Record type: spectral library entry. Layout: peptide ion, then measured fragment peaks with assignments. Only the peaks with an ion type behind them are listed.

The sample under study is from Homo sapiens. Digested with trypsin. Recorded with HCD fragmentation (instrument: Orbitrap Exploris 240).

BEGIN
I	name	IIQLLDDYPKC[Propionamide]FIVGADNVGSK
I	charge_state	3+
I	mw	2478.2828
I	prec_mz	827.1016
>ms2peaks
- 101.0710 35 [immonium Q]
- 120.0806 26 [immonium F]
- 129.1020 27 [y(1)-H2O]
- 130.0862 4 [y(1)-NH3]
- 136.0753 13 [immonium Y]
- 147.1124 9 [y(1)]
- 157.0967 3 [internal VG]
- 199.1799 98 [a(2)]
- 214.1541 17 [internal IQ-CO]
- 226.1543 31 [internal PK]
- 227.1749 43 [b(2)]
- 229.1178 3 [internal LD]
- 230.0768 3 [internal DN]
- 234.1443 9 [y(2)]
- 242.1491 30 [internal IQ]
- 291.1653 35 [y(3)]
- 294.1244 4 [internal C[Propionamide]F-CO]
- 322.1205 7 [internal C[Propionamide]F]
- 337.2228 4 [b(3)-H2O]
- 338.2051 5 [b(3)-NH3]
- 344.1439 11 [internal LDD]
- 355.2328 85 [b(3)]
- 358.1348 4 [internal GADN]
- 389.2161 3 [internal YPK]
- 390.2333 15 [y(4)]
- 394.1239 4 [internal DDY]
- 400.2007 5 [internal PKC[Propionamide]]
- 423.7194 3 [y(9)^2]
- 435.2044 6 [internal C[Propionamide]FI]
- 440.3199 5 [a(4)]
- 468.3164 21 [b(4)]
- 487.2477 4 [y(5)-NH3]
- 504.2767 23 [y(5)]
- 507.2037 4 [internal LDDY]
- 547.2669 9 [internal PKC[Propionamide]F]
- 581.3986 5 [b(5)]
- 619.3035 14 [y(6)]
- 660.3517 21 [internal PKC[Propionamide]FI]
- 690.3405 20 [y(7)]
- 704.8600 4 [y(13)^2]
- 729.3500 4 [y(8)-H2O]
- 730.3370 9 [y(8)-NH3]
- 747.3608 100 [y(8)]
- 753.3900 22 [y(14)^2]
- 759.4197 13 [internal PKC[Propionamide]FIV]
- 829.4087 3 [y(9)-NH3]
- 834.9211 11 [y(15)^2]
- 846.4282 69 [y(9)]
- 892.4406 6 [y(16)^2]
- 949.9484 10 [y(17)^2]
- 959.5126 20 [y(10)]
- 974.5138 6 [b(8)]
- 1006.4933 13 [y(18)^2]
- 1063.0348 11 [y(19)^2]
- 1106.5812 12 [y(11)]
- 1118.0615 3 [y(20)-H2O^2]
- 1118.5557 12 [y(20)-NH3^2]
- 1127.0652 5 [y(20)^2]
- 1280.6270 14 [y(12)]
- 1408.7311 4 [y(13)]
- 1505.7740 11 [y(14)]
- 1520.7753 3 [b(12)]
END
Match probability: 90%

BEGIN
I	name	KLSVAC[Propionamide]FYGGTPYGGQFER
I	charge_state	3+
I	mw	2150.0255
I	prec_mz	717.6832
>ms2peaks
- 101.0705 2 [immonium Q]
- 115.0505 3 [internal GG]
- 120.0810 38 [immonium F]
- 131.0816 4 [internal GT-CO]
- 136.0757 50 [immonium Y]
- 158.0915 2 [y(1)-NH3]
- 159.0768 5 [internal GT]
- 159.1117 2 [internal SV-CO]
- 171.1126 4 [internal VA]
- 175.1190 19 [y(1)]
- 187.1077 3 [internal SV]
- 216.0977 5 [internal GGT]
- 218.0952 2 [internal AC[Propionamide]-CO]
- 221.0917 5 [internal YG]
- 224.1746 2 [b(2)-H2O]
- 225.1590 3 [b(2)-NH3]
- 233.1284 40 [internal PY-CO]
- 242.1866 4 [b(2)]
- 243.1080 3 [internal GGQ]
- 246.0905 7 [internal AC[Propionamide]]
- 261.1235 11 [internal PY]
- 278.1133 2 [internal YGG]
- 283.1438 6 [internal FY-CO]
- 294.1263 6 [internal C[Propionamide]F-CO]
- 304.1618 4 [y(2)]
- 311.1390 3 [internal FY]
- 318.1447 4 [internal PYG]
- 322.1222 5 [internal C[Propionamide]F]
- 329.2212 3 [b(3)]
- 379.1630 3 [internal YGGT]
- 393.1581 5 [internal AC[Propionamide]F]
- 428.2867 4 [b(4)]
- 432.1886 3 [internal SVAC[Propionamide]]
- 434.2009 3 [y(3)-NH3]
- 451.2304 7 [y(3)]
- 477.2274 48 [y(8)^2]
- 485.1828 4 [internal C[Propionamide]FY]
- 499.3249 9 [b(5)]
- 518.7473 4 [y(9)-H2O^2]
- 547.2560 5 [y(10)-H2O^2]
- 636.3079 13 [y(5)]
- 673.3705 10 [b(6)]
- 676.3043 4 [y(6)-NH3]
- 693.3310 91 [y(6)]
- 792.4418 4 [a(7)]
- 820.4376 16 [b(7)]
- 856.3936 58 [y(7)]
- 936.4268 6 [y(8)-NH3]
- 953.4472 100 [y(8)]
- 983.4994 8 [b(8)]
- 1040.5255 5 [b(9)]
- 1054.4998 2 [y(9)]
- 1093.5055 4 [y(10)-H2O]
- 1097.5443 7 [b(10)]
- 1111.5209 3 [y(10)]
- 1150.5240 10 [y(11)-H2O]
- 1168.5370 7 [y(11)]
- 1180.5801 5 [b(11)-H2O]
- 1198.5972 8 [b(11)]
- 1313.5988 4 [y(12)-H2O]
- 1314.5956 4 [y(12)-H2O+i]
END
Match probability: 90%

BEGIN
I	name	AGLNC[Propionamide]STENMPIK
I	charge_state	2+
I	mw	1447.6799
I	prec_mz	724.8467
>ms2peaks
- 101.0710 6 [a(2)]
- 102.0554 7 [immonium E]
- 129.0655 13 [b(2)]
- 129.1021 44 [y(1)-H2O]
- 130.0861 18 [y(1)-NH3]
- 143.1178 11 [internal GL-CO]
- 147.1126 50 [y(1)]
- 171.1126 11 [internal GL]
- 183.1490 19 [internal PI-CO]
- 200.1390 9 [internal LN-CO]
- 211.1440 10 [internal PI]
- 228.1339 21 [internal LN]
- 242.1499 27 [b(3)]
- 260.1972 15 [y(2)]
- 261.1001 8 [internal NC[Propionamide]-CO]
- 285.1555 12 [internal GLN]
- 289.0956 17 [internal NC[Propionamide]]
- 356.1926 11 [b(4)]
- 357.2481 100 [y(3)]
- 488.2893 13 [y(4)]
- 602.3315 18 [y(5)]
- 731.3730 11 [y(6)]
- 832.4257 41 [y(7)]
- 901.4339 8 [y(8)-H2O]
- 902.4227 10 [y(8)-NH3]
- 919.4517 80 [y(8)]
- 1093.4980 45 [y(9)]
- 1207.5546 29 [y(10)]
END
Match probability: 90%